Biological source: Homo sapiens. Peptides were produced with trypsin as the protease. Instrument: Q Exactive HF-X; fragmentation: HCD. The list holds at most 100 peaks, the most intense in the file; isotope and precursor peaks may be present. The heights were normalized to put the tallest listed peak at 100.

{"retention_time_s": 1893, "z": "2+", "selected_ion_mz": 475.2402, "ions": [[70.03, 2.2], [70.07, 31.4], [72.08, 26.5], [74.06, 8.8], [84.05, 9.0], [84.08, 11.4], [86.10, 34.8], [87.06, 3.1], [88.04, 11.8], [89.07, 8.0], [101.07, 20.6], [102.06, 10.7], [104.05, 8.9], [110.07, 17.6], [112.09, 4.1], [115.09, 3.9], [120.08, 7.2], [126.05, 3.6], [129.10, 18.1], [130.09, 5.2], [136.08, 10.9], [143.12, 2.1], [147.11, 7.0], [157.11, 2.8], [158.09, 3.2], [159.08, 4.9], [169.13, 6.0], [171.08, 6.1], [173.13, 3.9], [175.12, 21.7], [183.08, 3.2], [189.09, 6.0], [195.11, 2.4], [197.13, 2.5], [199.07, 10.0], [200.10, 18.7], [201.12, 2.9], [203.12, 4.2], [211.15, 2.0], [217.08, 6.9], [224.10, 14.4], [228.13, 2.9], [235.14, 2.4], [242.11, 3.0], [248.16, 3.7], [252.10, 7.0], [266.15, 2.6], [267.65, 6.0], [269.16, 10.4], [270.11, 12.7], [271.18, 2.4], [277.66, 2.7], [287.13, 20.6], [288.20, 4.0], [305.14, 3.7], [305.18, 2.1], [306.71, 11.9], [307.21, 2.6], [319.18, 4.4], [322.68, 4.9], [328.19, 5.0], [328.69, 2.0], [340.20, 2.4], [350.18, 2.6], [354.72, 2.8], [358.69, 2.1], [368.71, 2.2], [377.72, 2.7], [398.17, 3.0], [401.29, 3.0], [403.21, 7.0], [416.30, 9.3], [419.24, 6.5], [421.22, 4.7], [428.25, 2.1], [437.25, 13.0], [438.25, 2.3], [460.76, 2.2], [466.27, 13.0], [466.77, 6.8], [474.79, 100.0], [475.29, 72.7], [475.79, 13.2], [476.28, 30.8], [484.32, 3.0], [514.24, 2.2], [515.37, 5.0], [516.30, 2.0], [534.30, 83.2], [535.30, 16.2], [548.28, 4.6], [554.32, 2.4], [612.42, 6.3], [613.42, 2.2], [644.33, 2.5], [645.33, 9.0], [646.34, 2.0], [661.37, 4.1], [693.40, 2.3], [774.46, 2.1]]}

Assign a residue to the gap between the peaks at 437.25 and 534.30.
The residue matching the gap of 97.05 is proline (P), residue mass 97.05.

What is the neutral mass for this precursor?
Evaluating 2 × (m/z − 1.00728) gives 948.466 Da.

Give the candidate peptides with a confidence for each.
1. ESAQPPAHL [99%]

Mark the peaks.
269.16 y2; 340.20 y3; 437.25 y4; 534.30 y5; 267.65 y5(2+); 217.08 b2; 419.24 y4-H2O; 645.33 y6-NH3; 358.69 y7-NH3(2+); 199.07 b2-H2O; 270.11 b3-H2O; 398.17 b4-H2O; 102.06 a1; 189.09 a2; 266.15 int. PPA; 287.13 int. SAQ; 403.21 int. PPAH; 70.07 imm P; 84.05 imm E-H2O; 86.10 imm L/I; 101.07 imm Q; 110.07 imm H; 438.25 y4 13C; 535.30 y5 13C; 646.34 y6-NH3 13C

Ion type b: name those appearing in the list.
b2.

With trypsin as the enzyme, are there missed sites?
The peptide contains none.

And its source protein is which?
Copper chaperone for superoxide dismutase (CCS, O14618), residues 266 to 274.

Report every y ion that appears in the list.
y2, y3, y4 and y5.